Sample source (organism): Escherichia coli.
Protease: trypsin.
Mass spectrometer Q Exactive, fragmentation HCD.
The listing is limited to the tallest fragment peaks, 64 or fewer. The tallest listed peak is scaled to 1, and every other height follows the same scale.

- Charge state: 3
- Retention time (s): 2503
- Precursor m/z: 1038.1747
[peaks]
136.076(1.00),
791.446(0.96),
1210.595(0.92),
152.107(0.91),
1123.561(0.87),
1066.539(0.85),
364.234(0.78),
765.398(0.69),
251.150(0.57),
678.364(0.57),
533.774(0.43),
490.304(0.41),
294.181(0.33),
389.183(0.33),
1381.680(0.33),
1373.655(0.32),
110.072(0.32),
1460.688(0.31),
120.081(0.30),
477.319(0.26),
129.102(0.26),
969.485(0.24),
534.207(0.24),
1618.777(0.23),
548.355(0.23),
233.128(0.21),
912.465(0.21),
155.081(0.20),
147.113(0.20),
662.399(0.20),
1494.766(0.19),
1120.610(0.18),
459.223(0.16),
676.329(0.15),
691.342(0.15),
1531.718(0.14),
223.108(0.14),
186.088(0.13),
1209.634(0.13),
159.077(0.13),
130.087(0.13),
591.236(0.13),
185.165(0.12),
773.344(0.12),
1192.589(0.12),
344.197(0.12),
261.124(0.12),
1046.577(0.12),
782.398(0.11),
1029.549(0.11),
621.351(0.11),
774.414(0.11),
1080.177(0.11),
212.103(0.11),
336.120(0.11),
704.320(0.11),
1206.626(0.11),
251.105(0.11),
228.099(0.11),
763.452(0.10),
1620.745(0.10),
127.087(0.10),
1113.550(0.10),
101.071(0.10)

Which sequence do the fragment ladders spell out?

The neutral mass of the precursor (m/z 1038.1747, 3+) is 3111.502 Da.

y series, read from the C-terminus, starting from water plus a proton (19.018):
y1 147.113: +128.095 = K
y2 294.181: +147.068 = F
y 490.304: +196.123 = maybe P + V; order not shown
y 678.364: +188.060 = maybe G + M, or S + T; order not shown
y 765.398: +87.034 = S
y 912.465: +147.067 = F
y 969.485: +57.020 = G
y 1066.539: +97.054 = P
y 1123.561: +57.022 = G
y 1210.595: +87.034 = S
y 1373.655: +163.060 = Y
y 1460.688: +87.033 = S
y 1531.718: +71.030 = A
Whole peptide (MH+) minus the last y ion: 1580.79 = residues not identified by this step

The b ions, taken from the N-terminus, build up from a proton (1.007):
b2 251.150: +250.143 = maybe H + L/I; order not shown
b3 364.234: +113.084 = L/I
b4 477.319: +113.085 = L/I
b5 548.355: +71.036 = A
b6 662.399: +114.044 = N
b7 791.446: +129.047 = E
b 1209.634: +418.188 = residues not identified by this step
b 1381.680: +172.046 = maybe D + G; order not shown
b 1494.766: +113.086 = L/I

b 1494.766 plus y 1531.718 differs from the neutral mass plus two protons by 87.03 = S

So far the sequence reads [250.143]LLANE[418.188][172.046]LSASYSGPGFS[188.060][196.123]FK, with masses in place of the unread parts. Read L as L or I.

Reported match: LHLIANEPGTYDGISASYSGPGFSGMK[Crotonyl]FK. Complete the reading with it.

LH accounts for the 250.143 gap (calc. 250.143).
PGTY accounts for the 418.188 gap (calc. 418.185).
DG accounts for the 172.046 gap (calc. 172.048).
GM accounts for the 188.060 gap (calc. 188.062).
K[Crotonyl] accounts for the 196.123 gap (calc. 196.121).
Total: 3111.501 Da calculated, 3111.502 Da from the precursor.

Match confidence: 0.99
Ion assignments: 147.11: y1, 294.18: y2, 490.30: y3, 678.36: y5, 765.40: y6, 912.47: y7, 969.49: y8, 1066.54: y9, 533.77: y9 2+, 1123.56: y10, 1210.60: y11, 1373.66: y12, 1460.69: y13, 1531.72: y14, 251.15: b2, 364.23: b3, 477.32: b4, 548.36: b5, 662.40: b6, 791.45: b7, 1209.63: b11, 1381.68: b13, 691.34: b13 2+, 1494.77: b14, 129.10: y1-H2O, 130.09: y1-NH3, 774.41: b7-NH3, 782.40: b15-H2O 2+, 763.45: a7, 127.09: int. PG-CO, 155.08: int. PG, 159.08: int. GT, 186.09: int. AN, 212.10: int. GPG, 223.11: int. SY-CO, 251.11: int. SY, 336.12: int. YDG, 344.20: int. K[Crotonyl]F, 389.18: int. PGFS, 110.07: H immonium, 120.08: F immonium, 136.08: Y immonium